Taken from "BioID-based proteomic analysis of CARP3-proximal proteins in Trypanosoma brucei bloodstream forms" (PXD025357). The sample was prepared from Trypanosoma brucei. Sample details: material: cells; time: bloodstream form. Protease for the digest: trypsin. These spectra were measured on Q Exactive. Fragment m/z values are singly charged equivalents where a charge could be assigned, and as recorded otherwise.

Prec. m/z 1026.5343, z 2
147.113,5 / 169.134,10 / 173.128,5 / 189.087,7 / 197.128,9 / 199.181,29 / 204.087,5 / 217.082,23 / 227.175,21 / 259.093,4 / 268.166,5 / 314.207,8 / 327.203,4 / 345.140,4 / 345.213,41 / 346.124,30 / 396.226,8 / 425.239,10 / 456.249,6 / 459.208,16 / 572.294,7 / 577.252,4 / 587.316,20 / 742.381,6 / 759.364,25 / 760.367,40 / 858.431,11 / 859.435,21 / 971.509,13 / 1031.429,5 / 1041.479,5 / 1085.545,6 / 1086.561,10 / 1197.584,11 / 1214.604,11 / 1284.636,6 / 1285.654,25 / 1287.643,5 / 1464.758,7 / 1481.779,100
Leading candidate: LISEQPVAQN(deam)LVGDNQPTK (90%); or LISEQPVAQ(deam)NLVGDNQPTK (10%)
The site of the modification is ambiguous.
Error: +0.3 ppm
Backbone bonds with an ion: 10 of 18
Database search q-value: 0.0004
Organism: Trypanosoma brucei
Fragment ions (top candidate): 147.113 is y1, 345.213 is y3, 587.316 is y5, 759.364 is y7, 858.431 is y8, 971.509 is y9, 1214.604 is y11, 1285.654 is y12, 227.175 is b2, 314.207 is b3, 327.203 is y3-H2O, 456.249 is y4-NH3, 1197.584 is y11-NH3, 425.239 is b4-H2O, 199.181 is a2, 169.134 is int(PV-CO), 189.087 is int(SE-CO), 197.128 is int(PV), 217.082 is int(SE), 268.166 is int(PVA), 345.140 is int(SEQ), 396.226 is int(QPVA)